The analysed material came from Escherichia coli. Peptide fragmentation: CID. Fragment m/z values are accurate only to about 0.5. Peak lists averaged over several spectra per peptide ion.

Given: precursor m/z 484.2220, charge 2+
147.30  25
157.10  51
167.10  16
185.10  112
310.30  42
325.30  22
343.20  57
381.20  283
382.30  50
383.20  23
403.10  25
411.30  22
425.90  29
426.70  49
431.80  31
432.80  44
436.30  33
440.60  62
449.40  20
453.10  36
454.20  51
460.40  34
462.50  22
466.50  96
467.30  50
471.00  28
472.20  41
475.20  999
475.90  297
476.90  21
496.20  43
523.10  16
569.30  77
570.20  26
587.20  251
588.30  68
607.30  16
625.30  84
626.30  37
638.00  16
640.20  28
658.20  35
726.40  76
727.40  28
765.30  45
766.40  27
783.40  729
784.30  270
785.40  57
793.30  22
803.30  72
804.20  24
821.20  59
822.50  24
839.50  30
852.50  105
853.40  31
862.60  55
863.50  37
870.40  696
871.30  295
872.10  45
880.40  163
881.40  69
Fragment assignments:
- 310.30: y2
- 381.20: y3
- 496.20: y4
- 625.30: y5
- 726.40: y6
- 783.40: y7
- 870.40: y8
- 185.10: b2
- 343.20: b4
- 472.20: b5
- 587.20: b6
- 658.20: b7
- 607.30: y5-H2O
- 765.30: y7-H2O
- 167.10: b2-H2O
- 454.20: b5-H2O
- 569.30: b6-H2O
- 640.20: b7-H2O
- 803.30: b8-H2O
- 157.10: a2
- 475.20: precursor-H2O^2
- 382.30: y3 M+1
- 570.20: b6-H2O M+1
- 588.30: b6 M+1
- 626.30: y5 M+1
- 727.40: y6 M+1
- 784.30: y7 M+1
- 804.20: b8-H2O M+1
- 871.30: y8 M+1
Peptide: PSGTEDAYK
Conf.: 99%
Other candidates: none
Molecular formula: C41H62N10O17; Intensity explained: 73%